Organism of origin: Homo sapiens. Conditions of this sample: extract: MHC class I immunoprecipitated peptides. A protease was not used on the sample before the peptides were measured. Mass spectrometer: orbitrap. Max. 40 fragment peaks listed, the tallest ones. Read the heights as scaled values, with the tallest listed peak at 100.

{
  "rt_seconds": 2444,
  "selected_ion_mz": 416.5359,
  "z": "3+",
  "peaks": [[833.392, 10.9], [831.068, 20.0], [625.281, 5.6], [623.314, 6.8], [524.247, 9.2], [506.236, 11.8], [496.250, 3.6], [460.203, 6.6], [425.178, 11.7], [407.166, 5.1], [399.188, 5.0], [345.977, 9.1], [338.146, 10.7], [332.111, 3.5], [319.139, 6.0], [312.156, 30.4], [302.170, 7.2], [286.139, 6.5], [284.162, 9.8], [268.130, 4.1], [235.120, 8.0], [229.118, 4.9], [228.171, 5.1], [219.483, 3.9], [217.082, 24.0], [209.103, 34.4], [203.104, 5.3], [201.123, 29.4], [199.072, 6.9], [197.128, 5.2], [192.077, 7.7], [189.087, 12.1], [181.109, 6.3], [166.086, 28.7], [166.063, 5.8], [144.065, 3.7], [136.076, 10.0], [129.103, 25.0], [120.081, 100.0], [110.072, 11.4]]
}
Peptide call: AHESVVKSEDF
Posterior probability: 99%
Elemental formula: C54H82N14O20
Theoretical neutral mass: 1246.5830 Da
Precursor mass error: +2.3 ppm
Explained intensity: 58%
Bonds covered: 6 of 10
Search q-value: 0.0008
Protein: Cytochrome c oxidase subunit 4 isoform 1, mitochondrial (COX4I1, P13073)
Protein positions: 23-33
Precursor neutral mass: 1246.586 Da
Residues the ladder does not order: A1-H2, K7-D10
Ion assignments: 110.072 -> imm H | 120.081 -> imm F | 166.086 -> y1 | 181.109 -> a2 | 189.087 -> internal-ES-CO | 199.072 -> internal-ES-H2O | 209.103 -> b2 | 217.082 -> internal-ES | 228.171 -> internal-VK | 332.111 -> internal-SED | 338.146 -> b3 | 407.166 -> b4-H2O | 425.178 -> b4 | 460.203 -> internal-KSED | 496.250 -> a5 | 506.236 -> b5-H2O | 524.247 -> b5 | 623.314 -> b6 | 625.281 -> y5